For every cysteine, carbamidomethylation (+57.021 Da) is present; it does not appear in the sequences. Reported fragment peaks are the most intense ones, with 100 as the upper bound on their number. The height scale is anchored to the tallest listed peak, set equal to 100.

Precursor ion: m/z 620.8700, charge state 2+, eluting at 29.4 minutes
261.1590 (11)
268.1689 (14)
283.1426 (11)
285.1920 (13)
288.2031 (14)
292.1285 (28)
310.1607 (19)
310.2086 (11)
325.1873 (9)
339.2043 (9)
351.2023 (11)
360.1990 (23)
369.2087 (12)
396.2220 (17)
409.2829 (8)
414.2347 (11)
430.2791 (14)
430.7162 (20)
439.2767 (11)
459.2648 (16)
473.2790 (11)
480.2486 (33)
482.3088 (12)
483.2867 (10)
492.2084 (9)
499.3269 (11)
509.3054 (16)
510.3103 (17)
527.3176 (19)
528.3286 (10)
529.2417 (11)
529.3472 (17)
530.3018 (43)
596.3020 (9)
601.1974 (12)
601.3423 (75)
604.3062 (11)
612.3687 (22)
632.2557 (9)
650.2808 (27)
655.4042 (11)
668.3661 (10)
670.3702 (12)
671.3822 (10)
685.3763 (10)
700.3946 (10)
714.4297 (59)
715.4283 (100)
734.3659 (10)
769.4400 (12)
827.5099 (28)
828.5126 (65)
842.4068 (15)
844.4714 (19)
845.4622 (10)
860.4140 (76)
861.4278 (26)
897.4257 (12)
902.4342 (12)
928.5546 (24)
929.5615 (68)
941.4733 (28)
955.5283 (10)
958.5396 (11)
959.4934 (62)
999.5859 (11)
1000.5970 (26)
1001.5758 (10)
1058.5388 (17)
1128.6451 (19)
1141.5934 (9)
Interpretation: LGAATLLAAVGQR - confident
Elemental formula: C54H97N17O16
Theoretical neutral mass: 1239.7299 Da
Error: -3.6 ppm
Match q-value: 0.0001
Precursor neutral mass: 1239.725 Da
Matched peaks:
360.1990 y3
459.2648 y4
530.3018 y5
601.3423 y6
714.4297 y7
827.5099 y8
928.5546 y9
999.5859 y10
414.2347 b5
527.3176 b6
396.2220 b5-H2O
509.3054 b6-H2O
499.3269 a6

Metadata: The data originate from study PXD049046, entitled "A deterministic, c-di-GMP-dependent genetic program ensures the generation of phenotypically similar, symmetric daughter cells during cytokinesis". The sample is from Myxococcus xanthus. The sample was digested using trypsin. How were the spectra acquired? On Orbitrap Exploris 480, using HCD.